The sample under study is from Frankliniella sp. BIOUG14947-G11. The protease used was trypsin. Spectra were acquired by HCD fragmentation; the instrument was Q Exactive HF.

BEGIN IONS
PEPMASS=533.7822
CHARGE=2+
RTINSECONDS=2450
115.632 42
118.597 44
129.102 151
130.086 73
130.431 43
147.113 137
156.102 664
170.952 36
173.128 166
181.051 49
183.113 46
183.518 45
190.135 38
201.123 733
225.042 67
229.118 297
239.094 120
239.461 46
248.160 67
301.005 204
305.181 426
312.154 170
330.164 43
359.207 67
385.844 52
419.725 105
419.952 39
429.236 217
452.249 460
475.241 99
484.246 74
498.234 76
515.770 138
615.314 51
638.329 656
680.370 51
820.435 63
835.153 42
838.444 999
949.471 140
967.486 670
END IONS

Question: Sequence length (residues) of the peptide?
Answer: The peptide has 8 residues.

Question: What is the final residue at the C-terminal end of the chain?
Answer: Lysine, written K.

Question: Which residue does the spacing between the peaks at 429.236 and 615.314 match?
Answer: A gap of 186.078 fits tryptophan (W), residue mass 186.079.

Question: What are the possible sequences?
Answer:
1. VEK(lac)WFGTK (0.90)

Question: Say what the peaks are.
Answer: y1-H2O = 129.102; y1-NH3 = 130.086; y1 = 147.113; a2 = 201.123; b2 = 229.118; y2 = 248.160; y3 = 305.181; int(EK(lac)-H2O) = 312.154; int(EK(lac)) = 330.164; y6++ = 419.725; b3 = 429.236; y4 = 452.249; y7-H2O++ = 475.241; y7++ = 484.246; b4 = 615.314; y5 = 638.329; y6-H2O = 820.435; y6 = 838.444; y7-H2O = 949.471; y7 = 967.486

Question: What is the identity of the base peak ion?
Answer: m/z 838.444 is assigned as y6, that is, the last 6 residues (KWFGTK), charge 1+.